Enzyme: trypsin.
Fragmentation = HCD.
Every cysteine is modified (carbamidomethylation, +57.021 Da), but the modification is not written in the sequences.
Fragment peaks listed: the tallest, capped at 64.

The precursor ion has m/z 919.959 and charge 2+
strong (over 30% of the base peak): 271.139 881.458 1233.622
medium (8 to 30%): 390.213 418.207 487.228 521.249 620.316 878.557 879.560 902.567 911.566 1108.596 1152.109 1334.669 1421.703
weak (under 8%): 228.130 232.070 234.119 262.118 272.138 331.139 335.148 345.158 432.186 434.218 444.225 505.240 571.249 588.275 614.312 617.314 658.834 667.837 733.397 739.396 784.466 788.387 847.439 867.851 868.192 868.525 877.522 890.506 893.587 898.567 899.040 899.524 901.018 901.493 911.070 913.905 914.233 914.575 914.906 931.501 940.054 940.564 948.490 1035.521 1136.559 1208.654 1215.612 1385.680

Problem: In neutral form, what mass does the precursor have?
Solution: The expression (m/z − 1.00728) × 2 evaluates to 1837.903 Da.

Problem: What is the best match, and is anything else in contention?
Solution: [+43.0058]-LNFSTPTSTNIVSVCR [0.99]

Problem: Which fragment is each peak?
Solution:
y2: 335.148
y3: 434.218
y4: 521.249
y5: 620.316
y6: 733.397
y7: 847.439
y8: 948.490
y9: 1035.521
y10: 1136.559
y11: 1233.622
y11²⁺: 617.314
y12: 1334.669
y12²⁺: 667.837
y13: 1421.703
b2: 271.139
b3: 418.207
b4: 505.240
y11-H2O: 1215.612
y12-H2O²⁺: 658.834
b4-H2O: 487.228
b5-H2O: 588.275
a3: 390.213
internal NF: 262.118
internal PTSTNI: 614.312